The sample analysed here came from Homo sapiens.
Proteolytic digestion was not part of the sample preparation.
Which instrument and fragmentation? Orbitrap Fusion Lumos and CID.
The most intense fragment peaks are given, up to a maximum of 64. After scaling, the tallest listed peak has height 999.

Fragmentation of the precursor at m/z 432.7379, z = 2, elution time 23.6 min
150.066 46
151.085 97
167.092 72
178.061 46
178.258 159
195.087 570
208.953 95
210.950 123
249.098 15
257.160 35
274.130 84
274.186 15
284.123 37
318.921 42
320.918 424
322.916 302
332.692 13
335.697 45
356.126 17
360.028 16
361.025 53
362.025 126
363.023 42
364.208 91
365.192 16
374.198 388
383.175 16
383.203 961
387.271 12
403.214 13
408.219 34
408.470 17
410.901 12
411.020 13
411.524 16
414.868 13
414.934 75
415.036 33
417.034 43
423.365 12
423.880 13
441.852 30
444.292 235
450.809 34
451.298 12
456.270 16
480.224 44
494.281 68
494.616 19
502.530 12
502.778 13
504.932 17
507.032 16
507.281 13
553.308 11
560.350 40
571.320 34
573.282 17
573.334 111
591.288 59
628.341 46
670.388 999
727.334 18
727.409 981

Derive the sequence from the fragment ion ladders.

Precursor: m/z 432.7379; charge: 2+; neutral mass: 863.461 Da.

y series | from C-terminus | start H2O + H+ (19.018):
y2 274.186: +255.168 = a gap that may be R + V (this step gives no order)
y3 387.271: +113.085 = L/I
y4 444.292: +57.021 = G
y5 573.334: +129.042 = E
y6 670.388: +97.054 = P
y7 727.409: +57.021 = G
From the last y ion up to MH+: 137.06 = H

The b series goes from the N-terminus, and its starting value is a proton (1.007):
b2 195.087: +194.080 = a gap that may be G + H (this step gives no order)
b(n) 591.288: +396.201 = a gap, not read here
(MH+ - H2O) less the final b ion: 255.17 = a gap that may be R + V (this step gives no order)

Result: HGPEGL(255.168 Da), incomplete where a mass is shown. Leu and Ile weigh the same, so both are written L.

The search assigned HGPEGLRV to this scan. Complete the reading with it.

255.168 Da is RV, whose residues add up to 255.170.
Total: 863.461 Da calculated, 863.461 Da from the precursor.

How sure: high
Peak annotations: y(6) at 670.388 | y(7) at 727.409 | b(2) at 195.087 | b(7)(2+) at 374.198 | y(4) at 444.292 | y(5) at 573.334 | y(7)(2+) at 364.208 | b(3)-18 at 274.130 | a(2) at 167.092 | b(6) at 591.288 | y(6)(2+) at 335.697 | internal GPE at 284.123 | y(2)-17 at 257.160 | b(6)-18 at 573.282 | b(7)-18(2+) at 365.192 | y(2) at 274.186 | y(3) at 387.271 | internal PEGLR at 553.308